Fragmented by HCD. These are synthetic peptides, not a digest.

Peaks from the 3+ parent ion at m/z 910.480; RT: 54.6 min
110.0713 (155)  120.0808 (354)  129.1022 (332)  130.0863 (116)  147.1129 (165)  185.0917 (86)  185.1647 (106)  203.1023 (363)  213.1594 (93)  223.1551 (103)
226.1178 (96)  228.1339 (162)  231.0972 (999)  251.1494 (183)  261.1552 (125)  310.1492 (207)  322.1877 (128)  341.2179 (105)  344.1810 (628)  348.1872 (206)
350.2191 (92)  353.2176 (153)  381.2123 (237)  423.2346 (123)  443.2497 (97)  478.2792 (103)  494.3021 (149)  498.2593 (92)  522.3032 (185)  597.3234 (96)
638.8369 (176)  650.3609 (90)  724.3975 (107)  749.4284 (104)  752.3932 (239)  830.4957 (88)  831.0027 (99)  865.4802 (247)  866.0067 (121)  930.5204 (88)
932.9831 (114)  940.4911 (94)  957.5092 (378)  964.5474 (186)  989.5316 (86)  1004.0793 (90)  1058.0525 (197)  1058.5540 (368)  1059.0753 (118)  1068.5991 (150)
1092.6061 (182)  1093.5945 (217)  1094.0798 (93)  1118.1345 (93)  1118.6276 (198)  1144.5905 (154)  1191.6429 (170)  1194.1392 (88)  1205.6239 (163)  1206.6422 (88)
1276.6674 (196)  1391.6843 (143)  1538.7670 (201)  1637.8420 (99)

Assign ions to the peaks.
| m/z | ion |
|---|---|
| 147.1129 | y1 +K |
| 261.1552 | y2 +N |
| 348.1872 | y3 +S |
| 957.5092 | y8 |
| 1058.5540 | y9 +T |
| 1205.6239 | y10 +F |
| 1276.6674 | y11 +A |
| 638.8369 | y11(2+) |
| 1391.6843 | y12 +D |
| 1538.7670 | y13 +F |
| 1637.8420 | y14 +V |
| 932.9831 | y16(2+) +VQ |
| 989.5316 | y17(2+) +L |
| 1058.0525 | y18(2+) +H |
| 231.0972 | b2 +TE |
| 344.1810 | b3 +L |
| 443.2497 | b4 +V |
| 752.3932 | b7 +TAH |
| 865.4802 | b8 +L |
| 964.5474 | b9 +V |
| 1092.6061 | b10 +Q |
| 129.1022 | y1-18 |
| 130.0863 | y1-17 |
| 940.4911 | y8-17 |
| 597.3234 | b6-18 |
| 203.1023 | a2 |
| 724.3975 | a7 |
| 185.1647 | internal LV-28 |
| 213.1594 | internal LV |
| 223.1551 | internal HL-28 |
| 228.1339 | internal VQ |
| 251.1494 | internal HL |
| 310.1492 | internal TAH |
| 322.1877 | internal AHL |
| 341.2179 | internal LVQ |
| 350.2191 | internal HLV |
| 423.2346 | internal TAHL |
| 478.2792 | internal HLVQ |
| 110.0713 | Imm-H |
| 120.0808 | Imm-F |

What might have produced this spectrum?
1) TELVTAHLVQVFDAFTPRLQDSNK | 0.99

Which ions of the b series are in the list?
b2, b3, b4, b7, b8, b9 and b10.

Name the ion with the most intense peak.
m/z 231.0972: b2, the first 2 residues (TE), charge 1+.

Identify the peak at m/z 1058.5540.
The ion observed at m/z 1058.5540 is y9. It represents the last 9 residues (TPRLQDSNK), charge 1+.

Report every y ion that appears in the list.
y1, y2, y3, y8, y9, y10, y11, y12, y13, y14, y16, y17 and y18.